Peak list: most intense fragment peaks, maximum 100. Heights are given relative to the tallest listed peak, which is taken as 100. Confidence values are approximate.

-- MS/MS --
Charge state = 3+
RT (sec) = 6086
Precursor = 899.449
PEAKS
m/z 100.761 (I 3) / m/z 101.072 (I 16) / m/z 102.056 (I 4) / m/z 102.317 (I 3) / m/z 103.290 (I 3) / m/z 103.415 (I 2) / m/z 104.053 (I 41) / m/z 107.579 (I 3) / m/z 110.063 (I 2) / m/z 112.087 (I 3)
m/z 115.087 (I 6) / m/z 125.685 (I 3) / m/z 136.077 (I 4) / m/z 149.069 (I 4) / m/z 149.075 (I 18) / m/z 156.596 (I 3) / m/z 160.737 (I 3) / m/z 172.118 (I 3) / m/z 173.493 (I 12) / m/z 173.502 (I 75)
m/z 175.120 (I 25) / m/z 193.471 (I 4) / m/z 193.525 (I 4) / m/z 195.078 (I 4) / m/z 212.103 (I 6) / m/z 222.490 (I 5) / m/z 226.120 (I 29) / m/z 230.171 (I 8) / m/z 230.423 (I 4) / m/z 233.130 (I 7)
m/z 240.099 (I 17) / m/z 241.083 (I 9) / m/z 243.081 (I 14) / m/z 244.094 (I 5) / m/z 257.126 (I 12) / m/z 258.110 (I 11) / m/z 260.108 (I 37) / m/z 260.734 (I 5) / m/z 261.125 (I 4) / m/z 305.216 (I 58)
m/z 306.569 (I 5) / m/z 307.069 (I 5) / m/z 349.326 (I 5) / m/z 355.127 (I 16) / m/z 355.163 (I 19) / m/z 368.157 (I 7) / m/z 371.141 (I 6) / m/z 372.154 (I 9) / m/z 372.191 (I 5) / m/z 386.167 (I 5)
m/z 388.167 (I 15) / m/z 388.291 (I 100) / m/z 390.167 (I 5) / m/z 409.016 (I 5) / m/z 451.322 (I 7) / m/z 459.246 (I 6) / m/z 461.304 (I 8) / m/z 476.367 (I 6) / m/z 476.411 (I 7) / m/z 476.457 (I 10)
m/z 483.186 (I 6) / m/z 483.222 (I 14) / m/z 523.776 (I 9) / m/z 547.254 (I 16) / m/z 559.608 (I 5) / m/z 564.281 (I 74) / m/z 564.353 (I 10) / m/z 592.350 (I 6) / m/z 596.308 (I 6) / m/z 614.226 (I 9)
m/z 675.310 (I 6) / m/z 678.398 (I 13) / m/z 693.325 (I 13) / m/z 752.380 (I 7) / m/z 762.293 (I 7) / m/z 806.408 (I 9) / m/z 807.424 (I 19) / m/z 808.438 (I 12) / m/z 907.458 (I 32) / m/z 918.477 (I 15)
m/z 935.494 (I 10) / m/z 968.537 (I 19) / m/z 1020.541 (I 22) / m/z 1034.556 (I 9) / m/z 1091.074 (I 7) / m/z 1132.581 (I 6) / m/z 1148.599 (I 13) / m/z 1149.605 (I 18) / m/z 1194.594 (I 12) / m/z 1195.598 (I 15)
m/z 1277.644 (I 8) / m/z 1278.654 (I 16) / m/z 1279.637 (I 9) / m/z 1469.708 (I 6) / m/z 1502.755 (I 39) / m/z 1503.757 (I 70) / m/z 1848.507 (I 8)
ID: MQQENMK(tmtpro)PQEQLTLEPYER
Match probability: 99%
Runners-up: none
Chemical formula: C109[13C]7H187N29[15N]2O38S2 | Theoretical neutral mass: 2695.3270 Da | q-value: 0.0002 | Protein: rRNA 2'-O-methyltransferase fibrillarin (Fbl, P35550) | Taxon: Mus musculus | Residues the ladder does not order: M1-Q2, E4-M6, P8-Q9, P16-E18
Identified fragments:
  564.281 y4
  1503.757 y12 M+1
  305.216 cleaved tag
  104.053 imm M
  1502.755 y12
  260.108 b2
  907.458 y7
  175.120 y1
  1020.541 y8
  355.163 internal-PQE
  1149.605 y9 M+1
  547.254 y4-17
  101.072 imm Q
  388.167 b3
  1195.598 b7 M+1
  483.222 internal-PQEQ
  243.081 b2-17
  1148.599 y9
  678.398 internal-NMK(tmtpro)
  693.325 y5
  1194.594 b7
  614.226 b5-17
  372.154 internal-QEN
  806.408 y6
  1277.644 y10
  368.157 internal-QQE-18
  762.293 b6
  675.310 y5-18
  596.308 internal-PQEQL
  371.141 b3-17
  390.167 internal-EPY
  386.167 internal-QQE
  136.077 imm Y
  102.056 imm E
  112.087 imm R-17

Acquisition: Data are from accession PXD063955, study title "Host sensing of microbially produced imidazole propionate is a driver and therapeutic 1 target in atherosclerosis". The biological source of the sample is Mus musculus. The sample was digested using trypsin. Acquired on Orbitrap Fusion with HCD.